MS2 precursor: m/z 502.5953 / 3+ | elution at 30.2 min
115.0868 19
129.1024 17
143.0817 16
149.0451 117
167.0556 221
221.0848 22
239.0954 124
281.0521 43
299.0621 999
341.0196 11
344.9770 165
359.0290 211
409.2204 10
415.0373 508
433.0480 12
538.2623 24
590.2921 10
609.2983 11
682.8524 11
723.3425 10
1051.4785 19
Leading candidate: AAALKAEQNAEYAR 90%
Mods: none
Chemical formula: C64H104N20O22
Theoretical neutral mass: 1504.7634 Da
Explained intensity: 5%
Bond coverage: 7 of 13
Neutral mass: 1504.764 Da
Peak assignments: {"y(4)": 538.2623, "y(9)": 1051.4785, "a(2)": 115.0868, "b(2)": 143.0817, "y(5)": 609.2983, "y(3)": 409.2204, "y(6)": 723.3425, "y(10)^2": 590.2921}

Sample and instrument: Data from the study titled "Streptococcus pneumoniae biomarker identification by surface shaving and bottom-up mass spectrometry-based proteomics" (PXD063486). Source organism: Streptococcus pneumoniae. Sample details: strain: CCUG 17113; material: intact cells (surface-shaved peptides); medium: Columbia agar with 5% horse blood; time: 18 h (stationary phase); extract: trypsin surface shaving; method: Orbitrap Fusion Lumos, DDA. Digestion of the proteins employed trypsin.